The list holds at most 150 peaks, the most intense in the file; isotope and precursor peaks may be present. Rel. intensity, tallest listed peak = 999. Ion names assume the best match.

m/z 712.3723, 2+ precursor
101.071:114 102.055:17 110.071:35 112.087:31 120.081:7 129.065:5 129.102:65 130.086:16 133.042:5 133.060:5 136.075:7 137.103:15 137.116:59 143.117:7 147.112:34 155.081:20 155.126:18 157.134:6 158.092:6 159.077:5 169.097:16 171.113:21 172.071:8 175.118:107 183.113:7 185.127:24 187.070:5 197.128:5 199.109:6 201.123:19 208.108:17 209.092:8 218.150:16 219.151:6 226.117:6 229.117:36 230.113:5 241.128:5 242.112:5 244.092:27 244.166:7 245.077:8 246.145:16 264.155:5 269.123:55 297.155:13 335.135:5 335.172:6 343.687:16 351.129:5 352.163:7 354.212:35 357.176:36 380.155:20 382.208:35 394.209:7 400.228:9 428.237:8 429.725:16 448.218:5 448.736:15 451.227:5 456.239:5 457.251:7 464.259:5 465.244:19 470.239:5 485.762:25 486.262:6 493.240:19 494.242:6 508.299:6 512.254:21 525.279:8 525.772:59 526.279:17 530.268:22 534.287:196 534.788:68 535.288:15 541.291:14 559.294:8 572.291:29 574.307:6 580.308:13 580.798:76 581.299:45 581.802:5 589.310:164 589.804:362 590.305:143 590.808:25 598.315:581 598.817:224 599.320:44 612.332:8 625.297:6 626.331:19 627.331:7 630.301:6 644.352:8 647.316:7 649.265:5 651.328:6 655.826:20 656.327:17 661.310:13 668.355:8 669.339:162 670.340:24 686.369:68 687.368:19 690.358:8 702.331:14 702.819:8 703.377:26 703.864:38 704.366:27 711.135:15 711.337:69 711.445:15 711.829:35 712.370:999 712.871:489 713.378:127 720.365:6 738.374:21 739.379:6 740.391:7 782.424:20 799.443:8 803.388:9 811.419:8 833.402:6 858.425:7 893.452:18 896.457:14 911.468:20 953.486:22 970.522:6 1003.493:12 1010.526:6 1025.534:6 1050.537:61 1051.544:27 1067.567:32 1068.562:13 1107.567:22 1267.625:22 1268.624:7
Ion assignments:
ion	m/z
parent++	712.37
y11++	598.32
parent++ iso1	712.87
y11-NH3++	589.80
y11++ iso1	598.82
y10++	534.29
y5+	589.31
y6-NH3+	669.34
y11-NH3++ iso1	590.31
parent++ iso2	713.38
immonium Q	101.07
y1+	175.12
y6+	686.37
y10++ iso1	534.79
y10-NH3+	1050.54
y10-NH3++	525.77
internal-PGN	269.12
y11++ iso2	599.32
parent-NH3++	703.86
b3+	357.18
b2+	229.12
internal-PGNL	382.21
y10+	1067.57
immonium R-NH3	112.09
y5-NH3+	572.29
y10-NH3+ iso1	1051.54
internal-DQ	244.09
parent-NH3++ iso1	704.37
y9++	485.76
y11-NH3++ iso2	590.81
y6-NH3+ iso1	670.34
y9-NH3+	953.49
internal-PGSNR	512.25
b7+	738.37
y12++	655.83
internal-PG	155.08
y7-NH3+	782.42
b5-H2O+	493.24
a2+	201.12
y6+ iso1	687.37
y12++ iso1	656.33
y6++	343.69
y8-NH3++	448.74
y10++ iso2	535.29
y8-NH3+	896.46
y10+ iso1	1068.56
y7++	400.23
internal-GN	172.07
y6-H2O+	668.36
y10-H2O++	525.28
y3-NH3+	428.24
y7+	799.44
y8++	457.25
y12-NH3++	647.32
b7+ iso1	739.38
b7-H2O+	720.37
y1-NH3+	158.09
y6-NH3++	335.17
internal-QP	226.12
y9+	970.52
b6+	625.30
y9++ iso1	486.26
b5-H2O+ iso1	494.24
internal-PGS	242.11
Best match: LDQPGNLPGSNRR
Posterior probability: 99%
Modified residues: none
Explained intensity: 79%
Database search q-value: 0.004
Source protein: Proliferation marker protein Ki-67 (MKI67, P46013)
Protein positions: 1806-1818
Protein's organism: Homo sapiens
Precursor neutral mass: 1422.730 Da
Order not fixed by the main ion series: G9-R12

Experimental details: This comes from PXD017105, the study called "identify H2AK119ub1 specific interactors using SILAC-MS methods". Taxon: Homo sapiens. The study seeks nuclear proteins that bind specifically to nucleosomes carrying H2A lysine 119 monoubiquitination. Immobilised unmodified H2A or H2AK119ub1 mononucleosomes were incubated with SILAC light or heavy 293T nuclear extracts, and the pull-downs were combined and analysed in forward and label-swapped reverse experiments, each in duplicate. Conditions of this sample: strain: HEK293T; material: nuclear extract pull-down; extract: mononucleosome pull-down, in-gel digest; bait: H2AK119ub1 mononucleosome and unmodified H2A mononucleosome mixed. For digestion, trypsin was used. Recorded with HCD fragmentation (instrument: Q Exactive).